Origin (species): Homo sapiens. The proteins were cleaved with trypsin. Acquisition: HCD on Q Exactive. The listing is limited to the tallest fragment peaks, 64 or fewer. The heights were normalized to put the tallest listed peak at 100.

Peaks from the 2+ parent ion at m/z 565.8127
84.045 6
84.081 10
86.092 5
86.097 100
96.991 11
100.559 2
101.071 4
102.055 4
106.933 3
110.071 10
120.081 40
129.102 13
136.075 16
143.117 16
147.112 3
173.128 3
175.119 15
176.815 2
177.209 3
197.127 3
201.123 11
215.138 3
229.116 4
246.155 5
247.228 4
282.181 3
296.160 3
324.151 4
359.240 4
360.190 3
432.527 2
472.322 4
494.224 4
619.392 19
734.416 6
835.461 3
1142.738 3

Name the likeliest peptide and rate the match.
(-17.03)-QALTDFLLAR
Estimated confidence: 99%

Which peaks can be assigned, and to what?
ion	m/z
a1	84.045
L/I immonium	86.097
Q immonium	101.071
F immonium	120.081
y1	175.119
internal-LT-H2O	197.127
internal-LT	215.138
y2	246.155
b3	296.160
y3	359.240
y4	472.322
b5-H2O	494.224
y5	619.392
y6	734.416
y7	835.461

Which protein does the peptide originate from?
Conserved oligomeric Golgi complex subunit 1 (COG1, Q8WTW3), residues 225 to 234.

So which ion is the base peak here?
The peak at m/z 86.097 comes from L/I immonium, that is, the immonium ion of leucine or isoleucine.

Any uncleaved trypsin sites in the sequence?
The peptide contains none.

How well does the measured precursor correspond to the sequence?
Calc. m/z 565.8139, error -2.0 ppm.